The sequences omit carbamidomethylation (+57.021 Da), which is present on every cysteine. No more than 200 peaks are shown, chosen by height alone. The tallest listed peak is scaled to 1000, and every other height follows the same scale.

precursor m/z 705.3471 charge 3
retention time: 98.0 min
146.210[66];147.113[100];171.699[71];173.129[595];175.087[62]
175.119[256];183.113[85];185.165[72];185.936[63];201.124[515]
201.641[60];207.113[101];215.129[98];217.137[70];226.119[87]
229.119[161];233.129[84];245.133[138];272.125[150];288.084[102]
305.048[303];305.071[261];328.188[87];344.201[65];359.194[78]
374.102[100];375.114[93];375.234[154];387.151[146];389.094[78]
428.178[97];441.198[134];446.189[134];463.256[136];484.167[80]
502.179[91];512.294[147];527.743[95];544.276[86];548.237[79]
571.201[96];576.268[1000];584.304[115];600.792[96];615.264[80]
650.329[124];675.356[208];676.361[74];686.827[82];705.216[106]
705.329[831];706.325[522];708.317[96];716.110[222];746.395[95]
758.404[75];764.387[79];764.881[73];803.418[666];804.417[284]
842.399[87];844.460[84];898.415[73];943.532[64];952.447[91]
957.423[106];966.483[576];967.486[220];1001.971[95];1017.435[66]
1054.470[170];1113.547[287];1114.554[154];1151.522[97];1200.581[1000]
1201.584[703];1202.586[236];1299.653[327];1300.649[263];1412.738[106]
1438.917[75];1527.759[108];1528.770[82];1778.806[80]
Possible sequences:
#1 LSDDGVDLVSFYGAYHSLR (0.99)
Chemical formula: C95H140N24O31 | Error: +3.7 ppm | Bonds covered: 13 of 18 | Protein's organism: Mus musculus | Neutral mass: 2113.019 Da | Order not shown by the fragments: L1-S2, D3-V6, S17-L18
Assigned peaks: y1 = 175.119; y3 = 375.234; y4 = 512.294; y5 = 675.356; y6 = 746.395; y7 = 803.418; y8 = 966.483; y9 = 1113.547; y10 = 1200.581; y10^2 = 600.792; y11 = 1299.653; y11^2 = 650.329; y12 = 1412.738; y13 = 1527.759; y13^2 = 764.387; b2 = 201.124; b2-H2O = 183.113; a2 = 173.129; internal-DL = 229.119; internal-DGV = 272.125; internal-DDG = 288.084; internal-VDL = 328.188; internal-SDDG = 375.114; internal-DDGV = 387.151; y5 M+1 = 676.361; y7 M+1 = 804.417; y8 M+1 = 967.486; y9 M+1 = 1114.554; y10 M+1 = 1201.584; y10 M+2 = 1202.586; y11 M+1 = 1300.649; y13 M+1 = 1528.770

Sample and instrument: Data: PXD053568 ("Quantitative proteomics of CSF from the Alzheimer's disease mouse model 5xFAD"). Derived from Mus musculus. Experimental condition: material: cerebrospinal fluid. Enzyme: trypsin. The measurements used Q Exactive HF as the mass spectrometer and HCD for fragmentation.